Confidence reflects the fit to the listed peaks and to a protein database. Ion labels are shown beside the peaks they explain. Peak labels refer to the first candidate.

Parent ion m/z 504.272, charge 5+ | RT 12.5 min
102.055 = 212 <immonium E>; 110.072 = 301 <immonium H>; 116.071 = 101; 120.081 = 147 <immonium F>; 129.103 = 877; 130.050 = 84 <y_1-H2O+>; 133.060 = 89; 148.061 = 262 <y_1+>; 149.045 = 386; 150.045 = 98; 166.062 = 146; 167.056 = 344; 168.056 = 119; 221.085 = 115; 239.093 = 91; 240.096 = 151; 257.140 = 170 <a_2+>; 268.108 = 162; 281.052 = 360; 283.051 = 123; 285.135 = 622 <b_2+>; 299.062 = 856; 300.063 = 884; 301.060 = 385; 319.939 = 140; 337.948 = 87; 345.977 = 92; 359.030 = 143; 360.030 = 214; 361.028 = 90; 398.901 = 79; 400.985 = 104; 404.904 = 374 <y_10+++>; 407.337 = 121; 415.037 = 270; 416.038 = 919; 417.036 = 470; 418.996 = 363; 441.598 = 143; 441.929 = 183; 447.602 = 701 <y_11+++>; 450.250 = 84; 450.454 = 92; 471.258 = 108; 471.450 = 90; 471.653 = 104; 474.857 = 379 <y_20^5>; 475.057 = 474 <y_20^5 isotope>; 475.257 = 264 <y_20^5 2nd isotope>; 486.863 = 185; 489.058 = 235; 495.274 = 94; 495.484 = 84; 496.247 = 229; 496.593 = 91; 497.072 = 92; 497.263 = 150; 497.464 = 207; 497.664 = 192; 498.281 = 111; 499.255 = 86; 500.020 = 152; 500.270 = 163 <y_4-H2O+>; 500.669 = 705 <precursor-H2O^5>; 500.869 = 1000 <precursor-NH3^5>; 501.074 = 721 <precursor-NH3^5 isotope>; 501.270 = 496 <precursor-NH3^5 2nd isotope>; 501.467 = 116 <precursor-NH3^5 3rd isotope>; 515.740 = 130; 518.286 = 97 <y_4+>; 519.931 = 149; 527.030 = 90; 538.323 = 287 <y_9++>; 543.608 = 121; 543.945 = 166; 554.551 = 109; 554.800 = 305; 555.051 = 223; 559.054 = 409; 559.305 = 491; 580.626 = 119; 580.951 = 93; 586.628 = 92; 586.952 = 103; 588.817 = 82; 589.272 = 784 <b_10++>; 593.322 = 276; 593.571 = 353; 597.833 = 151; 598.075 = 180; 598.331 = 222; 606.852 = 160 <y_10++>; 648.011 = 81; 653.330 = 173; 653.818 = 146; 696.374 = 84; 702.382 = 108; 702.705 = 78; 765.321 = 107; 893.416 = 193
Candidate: FHKYSGREGDKHTLSKKELKE
Certainty: 0.90
Modifications: none
Elemental formula: C111H177N33O34
Theoretical neutral mass: 2516.3136 Da
Share of listed intensity explained: 35%
Bond coverage: 7 of 20
Source protein: Protein S100-A6 (S100A6, P06703)
Residues: 16-36

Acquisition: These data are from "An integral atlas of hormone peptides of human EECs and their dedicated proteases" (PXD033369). Sample organism: Homo sapiens. Human ileum-derived organoids with doxycycline-inducible NEUROG3 were differentiated into enteroendocrine cells to study prohormone processing. CRISPR-Cas9 knockouts of hormone-processing proteases (PCSK1, PCSK2, PCSK1/PCSK2, CPE, CPB1 and others) were compared with parental and wild-type sibling clones by peptidomics of intracellular lysates and stimulated secretomes, in technical triplicates. Sample conditions: genotype: wild type. The spectra come from peptides that were not subjected to protease digestion. Note that the instrument was Orbitrap Exploris 480.